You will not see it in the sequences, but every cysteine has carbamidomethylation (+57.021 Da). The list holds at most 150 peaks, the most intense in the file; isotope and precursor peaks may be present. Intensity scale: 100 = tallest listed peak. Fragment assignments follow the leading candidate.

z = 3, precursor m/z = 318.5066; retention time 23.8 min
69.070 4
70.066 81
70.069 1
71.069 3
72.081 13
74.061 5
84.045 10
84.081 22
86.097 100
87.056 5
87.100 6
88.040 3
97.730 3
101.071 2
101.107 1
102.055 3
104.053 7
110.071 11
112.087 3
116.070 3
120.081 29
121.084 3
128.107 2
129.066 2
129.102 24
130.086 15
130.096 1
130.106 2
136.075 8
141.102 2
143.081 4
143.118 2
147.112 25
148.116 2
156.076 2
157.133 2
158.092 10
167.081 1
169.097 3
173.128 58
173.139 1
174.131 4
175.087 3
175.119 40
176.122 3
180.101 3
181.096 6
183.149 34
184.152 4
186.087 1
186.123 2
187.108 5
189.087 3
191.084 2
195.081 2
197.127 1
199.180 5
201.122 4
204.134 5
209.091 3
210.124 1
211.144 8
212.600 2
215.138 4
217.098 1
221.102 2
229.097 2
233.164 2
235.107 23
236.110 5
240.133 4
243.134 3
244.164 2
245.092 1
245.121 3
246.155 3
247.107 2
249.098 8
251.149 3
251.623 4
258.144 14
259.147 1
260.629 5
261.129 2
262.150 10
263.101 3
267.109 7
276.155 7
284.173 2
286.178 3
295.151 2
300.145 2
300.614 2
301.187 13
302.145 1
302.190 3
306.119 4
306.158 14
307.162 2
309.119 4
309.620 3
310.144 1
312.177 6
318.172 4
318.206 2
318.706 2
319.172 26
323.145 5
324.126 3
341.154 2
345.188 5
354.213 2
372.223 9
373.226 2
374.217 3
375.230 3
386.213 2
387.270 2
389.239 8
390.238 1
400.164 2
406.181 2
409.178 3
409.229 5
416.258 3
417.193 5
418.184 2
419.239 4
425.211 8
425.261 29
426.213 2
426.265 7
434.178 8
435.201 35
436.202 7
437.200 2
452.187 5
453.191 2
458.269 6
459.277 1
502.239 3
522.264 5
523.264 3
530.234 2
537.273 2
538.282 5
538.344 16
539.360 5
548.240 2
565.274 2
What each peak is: y(1) at 147.112, y(1)^2 at 74.061, y(2) at 276.155, y(3) at 389.239, b(2) at 267.109, b(3) at 324.126, b(4) at 452.187, b(5) at 565.274, y(1)-H2O at 129.102, y(1)-NH3 at 130.086, y(2)-H2O at 258.144, b(2)-H2O at 249.098, b(3)-H2O at 306.119, b(4)-H2O at 434.178, b(5)-NH3 at 548.240, a(1) at 102.055, a(5) at 537.273, int HGQ at 323.145, imm(E-H2O) at 84.045, imm(K-NH3) at 84.081, imm(L/I) at 86.097, imm(Q) at 101.071, imm(K) at 101.107, imm(H) at 110.071, imm(L/I)+i at 87.100, y(1)-H2O+i at 130.106, y(1)+i at 148.116, y(2)-H2O+i at 259.147, y(3)+i at 390.238, b(4)+i at 453.191
Candidate sequences:
#1 EHGQLLEK [99%]
Modifications: none
Monoisotopic mass: 952.4978 Da
Precursor error: +0.2 ppm
Explained intensity: 29%
Organism: Mus musculus

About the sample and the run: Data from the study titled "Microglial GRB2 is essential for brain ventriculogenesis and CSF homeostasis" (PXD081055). Derived from Mus musculus. The sample: material: whole brain; genotype: microglia-specific Grb2 knockout (Cx3cr1-Cre Grb2 fl/fl); health: hydrocephalus. Protein digestion was performed with trypsin. Instrument = Q Exactive Plus; fragmentation = HCD.